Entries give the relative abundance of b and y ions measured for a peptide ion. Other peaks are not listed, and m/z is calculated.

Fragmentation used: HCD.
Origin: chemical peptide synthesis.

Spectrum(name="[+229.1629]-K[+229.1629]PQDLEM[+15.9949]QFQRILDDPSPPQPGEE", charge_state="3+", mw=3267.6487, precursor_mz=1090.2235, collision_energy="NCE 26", peak_list={277.103: (20, "y2"), 334.124: (20, "y3"), 431.177: (999, "y4"), 464.287: (60, "b4 2+"), 585.350: (20, "b6 2+"), 587.428: (70, "b1"), 656.289: (50, "y6"), 753.341: (729, "y7"), 796.431: (20, "b9 2+"), 927.566: (30, "b4"), 937.426: (150, "y9"), 995.053: (40, "b12 2+"), 1051.595: (90, "b13 2+"), 1052.453: (30, "y10"), 1109.109: (190, "b14 2+"), 1166.622: (450, "b15 2+"), 1215.149: (20, "b16 2+"), 1258.665: (420, "b17 2+"), 1419.747: (350, "b20 2+")})

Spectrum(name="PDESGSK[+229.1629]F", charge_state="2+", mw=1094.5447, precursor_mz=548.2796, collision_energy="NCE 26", peak_list={213.087: (629, "b2"), 342.130: (509, "b3"), 429.162: (200, "b4"), 465.740: (679, "b7 2+"), 523.344: (240, "y2"), 573.215: (80, "b6"), 610.376: (280, "y3"), 667.398: (759, "y4"), 754.430: (999, "y5"), 883.472: (869, "y6"), 998.499: (939, "y7")})

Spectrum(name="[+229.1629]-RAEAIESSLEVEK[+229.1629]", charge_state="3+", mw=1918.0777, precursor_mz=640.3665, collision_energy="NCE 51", peak_list={193.639: (140, "b1 2+"), 293.679: (999, "b3 2+"), 329.198: (430, "b4 2+"), 376.276: (709, "y1"), 385.740: (180, "b5 2+"), 386.271: (210, "b1"), 450.261: (490, "b6 2+"), 457.308: (70, "b2"), 493.777: (200, "b7 2+"), 505.318: (559, "y2"), 537.293: (40, "b8 2+"), 586.351: (519, "b3"), 604.387: (250, "y3"), 657.388: (350, "b4"), 733.429: (120, "y4"), 770.472: (150, "b5"), 899.515: (170, "b6"), 986.547: (40, "b7"), 1073.579: (50, "b8")})

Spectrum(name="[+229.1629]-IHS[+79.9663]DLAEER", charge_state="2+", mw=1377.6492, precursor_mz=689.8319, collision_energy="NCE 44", peak_list={175.119: (999, "y1"), 304.162: (809, "y2"), 343.254: (549, "b1"), 381.673: (100, "b4 2+"), 433.204: (50, "y3"), 480.313: (140, "b2"), 504.241: (100, "y4"), 617.325: (739, "y5"), 732.352: (80, "y6")})

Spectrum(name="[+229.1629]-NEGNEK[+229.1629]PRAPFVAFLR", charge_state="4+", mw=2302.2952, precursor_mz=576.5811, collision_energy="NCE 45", peak_list={175.119: (999, "y1"), 218.139: (10, "y3 2+"), 288.203: (70, "y2"), 344.213: (230, "b1"), 435.271: (110, "y3"), 461.930: (90, "b8 3+"), 473.256: (190, "b2"), 485.609: (30, "b9 3+"), 506.309: (270, "y4"), 510.987: (30, "y11 3+"), 517.960: (20, "b10 3+"), 530.277: (160, "b3"), 565.814: (460, "b6 2+"), 566.982: (180, "b11 3+"), 587.348: (90, "y10 2+"), 600.005: (150, "b12 3+"), 605.377: (220, "y5"), 611.023: (30, "y14 3+"), 614.340: (130, "b7 2+"), 623.684: (70, "b13 3+"), 644.320: (240, "b4"), 692.391: (60, "b8 2+"), 710.402: (40, "b15 3+"), 752.445: (180, "y6"), 773.363: (230, "b5"), 776.436: (20, "b10 2+"), 849.498: (450, "y7"), 849.970: (160, "b11 2+"), 899.504: (100, "b12 2+"), 916.031: (50, "y14 2+"), 920.535: (210, "y8"), 935.023: (40, "b13 2+")})

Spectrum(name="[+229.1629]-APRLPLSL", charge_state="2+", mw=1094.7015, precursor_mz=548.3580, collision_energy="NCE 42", peak_list={132.102: (222, "y1"), 219.134: (466, "y2"), 301.207: (999, "b1"), 332.218: (44, "y3"), 334.226: (133, "b4 2+"), 382.753: (200, "b5 2+"), 429.271: (377, "y4"), 439.295: (200, "b6 2+"), 482.811: (267, "b7 2+"), 542.355: (89, "y5"), 554.361: (89, "b3"), 764.498: (22, "b5"), 795.509: (422, "y7"), 877.582: (22, "b6")})

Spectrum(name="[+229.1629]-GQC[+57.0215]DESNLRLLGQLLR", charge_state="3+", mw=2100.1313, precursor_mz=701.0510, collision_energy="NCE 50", peak_list={175.119: (999, "y1"), 201.147: (10, "y3 2+"), 287.192: (300, "b1"), 288.203: (120, "y2"), 401.287: (70, "y3"), 415.250: (430, "b2"), 529.346: (30, "y4"), 541.364: (20, "y9 2+"), 575.281: (160, "b3"), 586.367: (230, "y5"), 641.901: (10, "y11 2+"), 645.309: (90, "b9 2+"), 690.308: (669, "b4"), 699.451: (180, "y6"), 701.851: (10, "b10 2+"), 786.904: (20, "b12 2+"), 812.535: (170, "y7"), 819.350: (210, "b5"), 906.382: (90, "b6"), 1020.425: (160, "b7"), 1133.509: (40, "b8")})

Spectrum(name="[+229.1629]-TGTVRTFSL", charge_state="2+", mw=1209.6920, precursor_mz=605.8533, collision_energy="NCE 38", peak_list={132.102: (200, "y1"), 219.134: (799, "y2"), 331.218: (500, "b1"), 372.732: (899, "b5 2+"), 388.239: (100, "b2"), 423.256: (300, "b6 2+"), 489.287: (899, "b3"), 496.790: (400, "b7 2+"), 540.306: (999, "b8 2+"), 588.355: (799, "b4"), 623.351: (100, "y5"), 722.420: (100, "y6"), 823.467: (100, "y7"), 880.489: (699, "y8")})

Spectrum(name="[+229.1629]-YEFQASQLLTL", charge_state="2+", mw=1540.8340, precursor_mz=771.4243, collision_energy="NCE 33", peak_list={132.102: (83, "y1"), 233.150: (476, "y2"), 393.234: (59, "b1"), 522.276: (262, "b2"), 669.345: (416, "b3"), 797.403: (881, "b4"), 868.440: (845, "b5"), 955.472: (416, "b6"), 1083.531: (999, "b7"), 1196.615: (630, "b8"), 1309.699: (119, "b9")})

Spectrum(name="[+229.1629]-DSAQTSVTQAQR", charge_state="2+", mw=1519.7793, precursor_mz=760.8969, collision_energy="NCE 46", peak_list={175.119: (999, "y1"), 303.178: (170, "y2"), 345.197: (869, "b1"), 374.215: (210, "y3"), 432.229: (639, "b2"), 502.273: (170, "y4"), 503.266: (779, "b3"), 603.321: (440, "y5"), 631.325: (819, "b4"), 702.389: (90, "y6"), 732.373: (420, "b5"), 789.421: (190, "y7"), 819.405: (539, "b6"), 890.469: (260, "y8"), 918.473: (130, "b7"), 1018.528: (90, "y9"), 1019.521: (90, "b8"), 1089.565: (80, "y10"), 1147.579: (30, "b9"), 1176.597: (330, "y11")})

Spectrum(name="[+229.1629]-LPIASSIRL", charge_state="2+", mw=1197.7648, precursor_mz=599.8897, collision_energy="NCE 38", peak_list={132.102: (10, "y1"), 288.203: (40, "y2"), 343.254: (999, "b1"), 401.287: (20, "y3"), 428.766: (20, "y8 2+"), 440.307: (30, "b2"), 488.319: (20, "y4"), 534.342: (100, "b8 2+"), 553.391: (80, "b3"), 575.351: (30, "y5"), 624.428: (70, "b4"), 646.388: (80, "y6"), 711.460: (40, "b5"), 759.472: (30, "y7"), 798.492: (80, "b6"), 856.525: (579, "y8"), 911.576: (20, "b7")})

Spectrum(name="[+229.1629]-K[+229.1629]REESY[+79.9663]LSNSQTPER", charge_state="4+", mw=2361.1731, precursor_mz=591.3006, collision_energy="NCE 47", peak_list={175.119: (869, "y1"), 201.111: (140, "y3 2+"), 248.515: (40, "b2 3+"), 291.529: (40, "b3 3+"), 304.162: (200, "y2"), 334.543: (330, "b4 3+"), 363.554: (370, "b5 3+"), 372.268: (80, "b2 2+"), 401.214: (999, "y3"), 436.790: (110, "b3 2+"), 444.564: (300, "b6 3+"), 482.258: (30, "b7 3+"), 501.311: (280, "b4 2+"), 502.262: (500, "y4"), 544.827: (360, "b5 2+"), 587.428: (40, "b1"), 630.321: (200, "y5"), 666.342: (280, "b6 2+"), 717.353: (190, "y6"), 722.884: (80, "b7 2+"), 766.400: (40, "b8 2+"), 823.421: (60, "b9 2+"), 831.396: (50, "y7"), 918.428: (30, "y8"), 1331.676: (20, "b6")})

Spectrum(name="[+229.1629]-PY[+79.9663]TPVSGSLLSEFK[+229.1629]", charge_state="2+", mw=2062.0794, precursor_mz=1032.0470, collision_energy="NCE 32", peak_list={327.223: (20, "b1"), 376.276: (999, "y1"), 523.344: (839, "y2"), 570.253: (440, "b2"), 652.387: (290, "y3"), 671.300: (889, "b3"), 696.900: (20, "y11 2+"), 739.419: (609, "y4"), 747.424: (20, "y12 2+"), 768.353: (20, "b4"), 852.503: (230, "y5"), 867.422: (509, "b5"), 965.587: (140, "y6"), 1011.475: (70, "b7"), 1052.619: (100, "y7"), 1109.640: (190, "y8"), 1196.672: (370, "y9"), 1211.591: (60, "b9"), 1295.741: (50, "y10"), 1324.675: (190, "b10"), 1392.794: (539, "y11"), 1493.841: (90, "y12"), 1540.750: (60, "b12"), 1687.818: (60, "b13")})